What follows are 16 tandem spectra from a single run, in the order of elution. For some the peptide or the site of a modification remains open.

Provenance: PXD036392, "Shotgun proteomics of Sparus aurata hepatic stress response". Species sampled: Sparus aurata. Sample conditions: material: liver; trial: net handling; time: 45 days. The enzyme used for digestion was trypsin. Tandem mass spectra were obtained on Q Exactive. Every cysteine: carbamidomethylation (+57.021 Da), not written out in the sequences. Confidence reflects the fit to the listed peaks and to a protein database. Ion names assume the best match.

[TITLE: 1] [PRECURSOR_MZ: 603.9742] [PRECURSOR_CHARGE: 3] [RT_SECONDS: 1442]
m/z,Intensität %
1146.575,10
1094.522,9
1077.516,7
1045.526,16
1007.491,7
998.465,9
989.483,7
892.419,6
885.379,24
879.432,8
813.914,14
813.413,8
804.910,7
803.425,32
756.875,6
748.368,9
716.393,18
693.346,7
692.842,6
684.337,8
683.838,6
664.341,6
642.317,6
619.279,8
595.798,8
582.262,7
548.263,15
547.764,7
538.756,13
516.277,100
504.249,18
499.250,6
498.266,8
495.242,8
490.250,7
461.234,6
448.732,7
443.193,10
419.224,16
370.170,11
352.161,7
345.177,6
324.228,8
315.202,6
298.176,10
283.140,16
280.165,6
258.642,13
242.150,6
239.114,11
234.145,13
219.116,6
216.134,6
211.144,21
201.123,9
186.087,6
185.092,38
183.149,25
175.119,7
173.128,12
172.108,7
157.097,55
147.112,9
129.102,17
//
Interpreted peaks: nothing assigned
Sequence: not identified

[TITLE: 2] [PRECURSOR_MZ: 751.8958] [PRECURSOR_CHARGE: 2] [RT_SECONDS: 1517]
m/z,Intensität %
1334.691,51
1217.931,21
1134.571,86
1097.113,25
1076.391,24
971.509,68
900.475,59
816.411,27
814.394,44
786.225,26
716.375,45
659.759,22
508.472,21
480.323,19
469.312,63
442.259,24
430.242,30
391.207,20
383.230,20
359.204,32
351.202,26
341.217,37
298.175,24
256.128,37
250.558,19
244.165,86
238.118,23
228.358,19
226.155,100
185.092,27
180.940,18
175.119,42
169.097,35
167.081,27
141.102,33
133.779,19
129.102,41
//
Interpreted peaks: nothing assigned
Sequence: no reliable match

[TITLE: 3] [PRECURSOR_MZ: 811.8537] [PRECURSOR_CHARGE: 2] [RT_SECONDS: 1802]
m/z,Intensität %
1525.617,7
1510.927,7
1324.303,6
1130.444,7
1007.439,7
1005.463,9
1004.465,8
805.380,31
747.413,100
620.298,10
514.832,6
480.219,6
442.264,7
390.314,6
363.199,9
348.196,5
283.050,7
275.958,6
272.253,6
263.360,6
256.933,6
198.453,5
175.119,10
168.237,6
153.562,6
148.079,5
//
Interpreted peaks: nothing assigned
Sequence: unknown

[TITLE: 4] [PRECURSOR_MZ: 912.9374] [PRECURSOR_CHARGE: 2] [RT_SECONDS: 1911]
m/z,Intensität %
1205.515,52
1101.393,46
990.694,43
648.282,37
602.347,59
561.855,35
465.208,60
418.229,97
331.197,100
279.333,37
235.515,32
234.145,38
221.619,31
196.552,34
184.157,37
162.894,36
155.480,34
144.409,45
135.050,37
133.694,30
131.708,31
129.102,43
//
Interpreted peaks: 234.145: y2 +SK, 129.102: y1-H2O
Sequence: KPFLDANSTEFDPESK (prob. 0.55)

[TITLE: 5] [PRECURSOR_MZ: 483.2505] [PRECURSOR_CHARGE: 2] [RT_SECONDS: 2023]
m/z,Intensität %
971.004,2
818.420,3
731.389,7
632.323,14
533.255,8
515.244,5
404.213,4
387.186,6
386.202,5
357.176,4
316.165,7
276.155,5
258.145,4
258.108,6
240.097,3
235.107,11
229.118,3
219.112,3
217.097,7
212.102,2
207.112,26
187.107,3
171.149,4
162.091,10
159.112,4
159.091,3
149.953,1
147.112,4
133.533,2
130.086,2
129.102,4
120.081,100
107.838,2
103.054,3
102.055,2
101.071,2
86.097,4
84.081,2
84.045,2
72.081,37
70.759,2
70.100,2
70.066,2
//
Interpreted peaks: 147.112: y1 +K, 731.389: y7, 818.420: y8 +S, 235.107: b2 +FS, 129.102: y1-H2O, 130.086: y1-NH3, 187.107: y2-NH3, 217.097: b2-H2O, 207.112: a2, 70.066: imm(P), 84.045: imm(E-H2O), 84.081: imm(K-NH3), 86.097: imm(L/I), 102.055: imm(E), 120.081: imm(F)
Sequence: FSLESTPGK (prob. 0.40)

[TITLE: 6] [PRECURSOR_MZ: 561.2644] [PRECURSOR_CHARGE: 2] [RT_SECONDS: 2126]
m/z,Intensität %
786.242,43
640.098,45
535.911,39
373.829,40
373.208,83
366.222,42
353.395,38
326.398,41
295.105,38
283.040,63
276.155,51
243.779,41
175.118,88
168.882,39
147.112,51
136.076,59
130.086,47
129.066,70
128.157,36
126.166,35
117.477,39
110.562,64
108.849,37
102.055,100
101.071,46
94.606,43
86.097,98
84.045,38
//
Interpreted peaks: nothing assigned
Sequence: unassigned

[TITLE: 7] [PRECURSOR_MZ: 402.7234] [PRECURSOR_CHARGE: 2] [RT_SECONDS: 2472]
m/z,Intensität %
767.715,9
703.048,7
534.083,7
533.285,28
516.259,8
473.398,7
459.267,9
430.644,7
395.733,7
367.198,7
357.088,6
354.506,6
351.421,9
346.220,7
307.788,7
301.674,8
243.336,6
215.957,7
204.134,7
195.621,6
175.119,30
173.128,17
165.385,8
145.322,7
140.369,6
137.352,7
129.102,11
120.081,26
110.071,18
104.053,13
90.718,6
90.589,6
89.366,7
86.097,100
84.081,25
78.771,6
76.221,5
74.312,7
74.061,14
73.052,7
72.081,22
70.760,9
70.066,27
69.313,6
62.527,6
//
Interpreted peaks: nothing assigned
Sequence: unassigned

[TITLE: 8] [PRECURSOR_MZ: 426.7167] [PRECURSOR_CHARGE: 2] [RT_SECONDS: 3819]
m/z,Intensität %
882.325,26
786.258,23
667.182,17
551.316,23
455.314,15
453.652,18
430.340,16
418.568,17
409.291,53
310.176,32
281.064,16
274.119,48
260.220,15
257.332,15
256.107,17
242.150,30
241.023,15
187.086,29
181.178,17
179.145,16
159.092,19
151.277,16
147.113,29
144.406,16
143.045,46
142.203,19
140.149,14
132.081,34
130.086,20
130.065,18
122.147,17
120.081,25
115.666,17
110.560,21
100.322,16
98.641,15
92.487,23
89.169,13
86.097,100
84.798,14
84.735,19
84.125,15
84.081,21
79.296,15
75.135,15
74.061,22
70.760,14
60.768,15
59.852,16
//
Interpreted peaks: nothing assigned
Sequence: not identified

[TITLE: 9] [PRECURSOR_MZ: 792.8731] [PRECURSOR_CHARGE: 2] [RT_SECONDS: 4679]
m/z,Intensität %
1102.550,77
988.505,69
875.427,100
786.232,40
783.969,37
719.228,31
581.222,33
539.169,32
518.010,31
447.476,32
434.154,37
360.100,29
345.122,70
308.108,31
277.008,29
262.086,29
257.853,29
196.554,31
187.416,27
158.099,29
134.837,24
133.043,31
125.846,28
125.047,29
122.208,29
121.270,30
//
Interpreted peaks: 875.427: y8, 988.505: y9 +L, 262.086: b2 +CT, 345.122: b3-H2O, 133.043: a1
Sequence: CTTYALPCTADLAK (prob. 0.60)

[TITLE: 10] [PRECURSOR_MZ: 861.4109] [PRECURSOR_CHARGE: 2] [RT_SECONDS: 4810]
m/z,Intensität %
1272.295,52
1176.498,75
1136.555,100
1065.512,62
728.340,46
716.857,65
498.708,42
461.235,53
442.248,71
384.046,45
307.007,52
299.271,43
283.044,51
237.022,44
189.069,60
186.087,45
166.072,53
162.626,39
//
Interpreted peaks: 461.235: y4, 1065.512: y9, 1136.555: y10 +A, 716.857: y13++ +PAQ, 189.069: b2 +GM
Sequence: GMTPAQADTQFLENAK (prob. 0.90)
Source protein: Erythrocyte membrane protein band 4.1 like 2 (EPB41L2, A0A671Y5X0); Position in protein: 372-387; Residues the ladder does not order: G1-M2, P4-Q6, D8-L12, E13-K16

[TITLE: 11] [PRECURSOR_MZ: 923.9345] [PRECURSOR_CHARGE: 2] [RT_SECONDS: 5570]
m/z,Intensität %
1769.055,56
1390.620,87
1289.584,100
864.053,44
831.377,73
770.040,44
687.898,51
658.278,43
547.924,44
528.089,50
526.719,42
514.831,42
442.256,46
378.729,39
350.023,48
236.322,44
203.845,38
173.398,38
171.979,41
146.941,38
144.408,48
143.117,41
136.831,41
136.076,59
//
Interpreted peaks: 831.377: y6, 1289.584: y10, 1390.620: y11 +T, 143.117: a2, 136.076: imm(Y)
Sequence: AVTGQTSEELSCVFYR (prob. 0.60)

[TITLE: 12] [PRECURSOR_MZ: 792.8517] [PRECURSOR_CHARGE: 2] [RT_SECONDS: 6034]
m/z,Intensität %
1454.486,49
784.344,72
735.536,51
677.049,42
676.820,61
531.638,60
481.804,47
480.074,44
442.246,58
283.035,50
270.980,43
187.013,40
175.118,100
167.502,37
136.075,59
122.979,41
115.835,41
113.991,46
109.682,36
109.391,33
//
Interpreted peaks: nothing assigned
Sequence: no confident match

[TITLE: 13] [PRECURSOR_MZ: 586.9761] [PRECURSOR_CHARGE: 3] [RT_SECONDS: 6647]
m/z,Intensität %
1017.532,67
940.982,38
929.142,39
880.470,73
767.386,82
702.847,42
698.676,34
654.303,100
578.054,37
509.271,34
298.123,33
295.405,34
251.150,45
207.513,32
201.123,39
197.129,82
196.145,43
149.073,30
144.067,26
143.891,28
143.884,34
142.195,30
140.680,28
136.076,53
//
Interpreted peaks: 654.303: y5, 767.386: y6 +I, 880.470: y7 +I, 1017.532: y8 +H, 509.271: y8++, 702.847: y11++ +NCL, 251.150: internal LH, 136.076: imm(Y)
Sequence: QLLNCLHIIAMYNR (prob. 0.90)
Source protein: Alpha-1,4 glucan phosphorylase (PYGL, A0A671WE08); Position in protein: 575-588; Residues the ladder does not order: Q1-L3, N4-L6, A10-R14

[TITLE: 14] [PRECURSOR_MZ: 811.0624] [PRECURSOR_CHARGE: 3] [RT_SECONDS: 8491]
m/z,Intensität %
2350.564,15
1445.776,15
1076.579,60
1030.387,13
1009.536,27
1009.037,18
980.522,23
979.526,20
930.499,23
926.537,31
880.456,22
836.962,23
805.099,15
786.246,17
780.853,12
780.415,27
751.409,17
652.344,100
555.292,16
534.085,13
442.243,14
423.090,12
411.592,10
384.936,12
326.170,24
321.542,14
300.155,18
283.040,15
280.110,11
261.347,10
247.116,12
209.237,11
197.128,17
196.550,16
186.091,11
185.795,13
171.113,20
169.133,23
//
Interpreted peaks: 555.292: y5, 652.344: y6 +P, 751.409: y7 +V, 880.456: y8 +E, 979.526: y9 +V, 1076.579: y10 +P, 326.170: internal PVE, 980.522: y9 iso1
Sequence: AGSCFINNYNITPVEVPFGGFK (prob. 0.90)
Source protein: Aldehyde dehydrogenase 9 family, member A1b (aldh9a1b, A0A671UQF3); Position in protein: 468-489; Residues the ladder does not order: A1-T12, F18-K22

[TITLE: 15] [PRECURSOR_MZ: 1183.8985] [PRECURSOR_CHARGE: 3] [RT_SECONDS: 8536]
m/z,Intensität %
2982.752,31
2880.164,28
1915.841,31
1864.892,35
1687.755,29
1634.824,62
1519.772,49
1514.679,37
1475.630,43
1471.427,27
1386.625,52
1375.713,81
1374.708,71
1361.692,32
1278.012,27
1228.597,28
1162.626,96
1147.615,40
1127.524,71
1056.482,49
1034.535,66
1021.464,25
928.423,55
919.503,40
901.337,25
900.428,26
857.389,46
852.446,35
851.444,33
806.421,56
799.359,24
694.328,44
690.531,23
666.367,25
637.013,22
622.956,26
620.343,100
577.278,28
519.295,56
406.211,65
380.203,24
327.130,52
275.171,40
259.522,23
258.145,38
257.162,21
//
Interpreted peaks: nothing assigned
Sequence: unidentified

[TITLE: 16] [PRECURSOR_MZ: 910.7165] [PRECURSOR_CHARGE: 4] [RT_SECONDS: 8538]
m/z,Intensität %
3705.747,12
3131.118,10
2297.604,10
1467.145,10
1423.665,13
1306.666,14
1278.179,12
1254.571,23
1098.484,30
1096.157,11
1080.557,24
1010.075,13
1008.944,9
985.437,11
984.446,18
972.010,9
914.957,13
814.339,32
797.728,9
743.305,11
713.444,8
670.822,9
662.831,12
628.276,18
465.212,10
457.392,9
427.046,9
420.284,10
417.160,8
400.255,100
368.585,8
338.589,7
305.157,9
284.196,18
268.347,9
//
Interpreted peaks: 465.212: y4, 628.276: y5 +Y, 743.305: y6 +D, 814.339: y7 +A, 984.446: y9 +GL, 1098.484: y10 +N, 1254.571: y12 +GV, 1080.557: b22++, 284.196: internal GLI
Sequence: AFLPAMIANNHGHLVSIASSAGLIGVNGLADYCASK (prob. 0.60)